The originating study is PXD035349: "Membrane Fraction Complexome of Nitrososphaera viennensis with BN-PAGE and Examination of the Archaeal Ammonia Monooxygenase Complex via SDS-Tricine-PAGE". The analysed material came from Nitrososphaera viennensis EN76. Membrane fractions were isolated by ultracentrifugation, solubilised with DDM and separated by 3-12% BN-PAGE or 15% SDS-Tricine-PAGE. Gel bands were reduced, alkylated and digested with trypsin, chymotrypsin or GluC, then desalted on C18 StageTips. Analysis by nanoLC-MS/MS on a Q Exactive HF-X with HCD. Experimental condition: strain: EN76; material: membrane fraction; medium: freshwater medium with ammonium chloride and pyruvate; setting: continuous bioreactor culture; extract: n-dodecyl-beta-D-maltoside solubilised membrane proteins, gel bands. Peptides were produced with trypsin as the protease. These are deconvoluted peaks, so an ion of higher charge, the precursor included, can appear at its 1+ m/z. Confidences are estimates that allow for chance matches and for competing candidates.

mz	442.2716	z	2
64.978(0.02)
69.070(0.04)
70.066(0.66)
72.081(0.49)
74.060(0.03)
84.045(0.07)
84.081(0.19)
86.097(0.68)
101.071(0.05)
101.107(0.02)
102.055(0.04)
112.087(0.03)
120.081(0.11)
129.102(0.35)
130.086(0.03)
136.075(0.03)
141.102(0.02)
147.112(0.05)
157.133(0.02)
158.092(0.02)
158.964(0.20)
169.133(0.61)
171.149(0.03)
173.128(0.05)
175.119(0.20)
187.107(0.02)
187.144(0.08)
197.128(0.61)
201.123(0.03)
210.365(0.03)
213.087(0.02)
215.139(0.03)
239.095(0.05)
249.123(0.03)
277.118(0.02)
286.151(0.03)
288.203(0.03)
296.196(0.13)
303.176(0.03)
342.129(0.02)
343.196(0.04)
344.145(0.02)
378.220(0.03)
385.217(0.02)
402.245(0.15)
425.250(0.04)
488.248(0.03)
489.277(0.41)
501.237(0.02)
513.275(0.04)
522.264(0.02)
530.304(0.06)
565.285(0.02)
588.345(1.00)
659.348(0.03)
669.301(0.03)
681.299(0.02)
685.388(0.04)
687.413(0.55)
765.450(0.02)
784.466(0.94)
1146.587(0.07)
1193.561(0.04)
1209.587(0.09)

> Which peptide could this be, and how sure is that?
  VPVVSVQR, 99%

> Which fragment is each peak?
y_5 588.345 | y_7 784.466 | immonium P 70.066 | a_2 169.133 | b_2 197.128 | y_6 687.413 | immonium V 72.081 | y_4 489.277 | y_1 175.119 | y_3 402.245 | b_3 296.196 | immonium Q-NH3 84.045 | immonium Q 101.071 | y_2 303.176 | y_2-NH3 286.151 | immonium R-NH3 112.087 | y_1-NH3 158.092 | y_3-NH3 385.217 | VS internal 187.107

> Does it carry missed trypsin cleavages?
No site was missed.